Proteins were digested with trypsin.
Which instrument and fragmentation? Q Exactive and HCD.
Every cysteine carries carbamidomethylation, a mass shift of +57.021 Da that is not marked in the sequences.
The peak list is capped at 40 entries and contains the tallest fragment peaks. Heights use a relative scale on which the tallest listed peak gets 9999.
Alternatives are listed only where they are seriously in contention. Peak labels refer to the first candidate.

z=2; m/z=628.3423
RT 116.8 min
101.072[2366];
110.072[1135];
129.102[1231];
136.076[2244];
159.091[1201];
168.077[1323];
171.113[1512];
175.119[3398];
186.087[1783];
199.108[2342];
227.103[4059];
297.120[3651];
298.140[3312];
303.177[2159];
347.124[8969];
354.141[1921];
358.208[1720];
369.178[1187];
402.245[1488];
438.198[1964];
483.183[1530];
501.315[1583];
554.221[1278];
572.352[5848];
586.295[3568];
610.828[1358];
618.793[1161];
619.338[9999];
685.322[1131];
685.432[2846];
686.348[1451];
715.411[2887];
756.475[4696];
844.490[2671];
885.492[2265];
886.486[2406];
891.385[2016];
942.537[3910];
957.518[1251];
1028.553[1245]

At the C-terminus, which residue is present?
Arginine (R)

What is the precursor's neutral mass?
1254.670 Da, obtained as 2 × (m/z − 1.00728).

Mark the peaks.
y1 +R 175.119; y3 +NL 402.245; y4 +V 501.315; y5 +A 572.352; y6 +I 685.432; y7 +A 756.475; y9 +GE 942.537; b2 +QG 186.087; b2-H2O 168.077; b3-NH3 297.120; b4-NH3 354.141; b5-NH3 483.183; b6-NH3 554.221; a1 101.072; precursor-H2O++ 619.338; int. AV 171.113

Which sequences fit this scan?
QGQGEAIAVNLR
Chance of being right: 99%
Also possible: none found

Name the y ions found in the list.
y1, y3, y4, y5, y6, y7 and y9.

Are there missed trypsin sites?
None.

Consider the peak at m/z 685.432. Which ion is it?
m/z 685.432 = y6; the last 6 residues (IAVNLR), charge 1+.